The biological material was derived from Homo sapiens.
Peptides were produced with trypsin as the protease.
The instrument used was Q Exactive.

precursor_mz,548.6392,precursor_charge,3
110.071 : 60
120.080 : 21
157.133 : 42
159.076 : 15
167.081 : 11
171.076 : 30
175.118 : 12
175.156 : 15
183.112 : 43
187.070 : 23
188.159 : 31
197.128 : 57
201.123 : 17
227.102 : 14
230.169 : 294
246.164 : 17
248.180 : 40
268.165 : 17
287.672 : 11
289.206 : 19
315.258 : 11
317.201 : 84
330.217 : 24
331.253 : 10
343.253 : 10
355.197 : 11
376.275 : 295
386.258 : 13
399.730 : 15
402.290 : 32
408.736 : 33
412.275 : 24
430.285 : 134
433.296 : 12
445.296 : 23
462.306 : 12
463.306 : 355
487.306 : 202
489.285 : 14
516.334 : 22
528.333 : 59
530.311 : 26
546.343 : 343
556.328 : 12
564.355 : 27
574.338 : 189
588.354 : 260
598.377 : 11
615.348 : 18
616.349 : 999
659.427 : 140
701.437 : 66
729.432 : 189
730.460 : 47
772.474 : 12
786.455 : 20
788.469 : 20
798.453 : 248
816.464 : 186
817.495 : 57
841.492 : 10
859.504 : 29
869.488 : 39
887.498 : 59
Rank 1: (+229.16)-SLGEISALT(+79.97)SK(+229.16)
Estimated probability: 0.98
PTMs: a TMT 6/10/11-plex tag on the N-terminus, phosphorylation on T9 and a TMT 6/10/11-plex tag on K11
Elemental formula: C63[13C]8H125N14[15N]2O25P
Calculated monoisotopic mass: 1642.8948 Da
Precursor error: +0.6 ppm
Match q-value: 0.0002
Species: Homo sapiens
Measured neutral mass: 1642.896 Da
Order not shown by the fragments: L8-T9
Fragment ions: y1 = 376.275 | y2 = 463.306 | b1 = 317.201 | b2 = 430.285 | b3 = 487.306 | b4 = 616.349 | b5 = 729.432 | b6 = 816.464 | b7 = 887.498 | y2-H2O = 445.296 | y3-H3PO4 = 546.343 | y4-H3PO4 = 659.427 | y4-H3PO4(2+) = 330.217 | y5-H3PO4 = 730.460 | y6-H3PO4 = 817.495 | y8-H3PO4(2+) = 530.311 | b2-H2O = 412.275 | b6-H2O = 798.453 | b7-H2O = 869.488 | a1 = 289.206 | a2 = 402.290 | a4 = 588.354 | a5 = 701.437 | a6 = 788.469 | a7 = 859.504 | internal SA = 159.076 | internal IS-H2O = 183.112 | internal GE = 187.070 | internal IS = 201.123 | cleaved tag = 230.169